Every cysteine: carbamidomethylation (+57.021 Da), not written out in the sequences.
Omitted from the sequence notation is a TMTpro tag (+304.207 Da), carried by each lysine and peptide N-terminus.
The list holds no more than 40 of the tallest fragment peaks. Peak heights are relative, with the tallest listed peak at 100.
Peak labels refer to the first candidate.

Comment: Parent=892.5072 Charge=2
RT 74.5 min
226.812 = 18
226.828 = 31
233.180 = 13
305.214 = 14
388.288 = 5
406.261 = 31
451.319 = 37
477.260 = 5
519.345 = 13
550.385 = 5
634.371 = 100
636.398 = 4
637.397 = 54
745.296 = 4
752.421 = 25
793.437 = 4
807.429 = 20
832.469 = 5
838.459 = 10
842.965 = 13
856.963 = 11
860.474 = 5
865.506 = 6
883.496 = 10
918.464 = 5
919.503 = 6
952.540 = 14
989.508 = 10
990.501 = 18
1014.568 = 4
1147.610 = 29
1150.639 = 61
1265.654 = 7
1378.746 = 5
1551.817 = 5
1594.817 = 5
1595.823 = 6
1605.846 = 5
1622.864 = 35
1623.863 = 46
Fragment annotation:
305.214,intact tag
406.261,b1
451.319,y1
519.345,b2
634.371,b3
637.397,y2
752.421,y3
832.469,b5
865.506,y4
883.496,parent-H2O++
919.503,b6
952.540,y5
1014.568,b7-H2O
1147.610,b8
1150.639,y7
1265.654,y8
1378.746,y9
Leading candidate: TIDPTSIDWK, firm, 99%
Mods: only the fixed ones
Chemical formula: C69[13C]14H132N14[15N]4O24
Precursor mass error: -0.8 ppm
Bond coverage: 8 of 9
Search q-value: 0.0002
Source protein: Putative peptidoglycan-binding protein (Bd1358, Q6MNA2)
Protein positions: 375-384
Species: Bdellovibrio bacteriovorus
Observed mass: 1783.000 Da
Residues the ladder does not order: P4-T5

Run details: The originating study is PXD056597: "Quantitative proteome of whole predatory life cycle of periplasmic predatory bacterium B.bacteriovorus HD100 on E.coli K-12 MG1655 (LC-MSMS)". The sample under study is from Bdellovibrio bacteriovorus HD100. The sample: strain: HD100 and K-12 MG1655; material: cell pellet; genotype: wild type; medium: Ca/HEPES buffer. The proteins were cleaved with trypsin. Instrument = Orbitrap Fusion Lumos.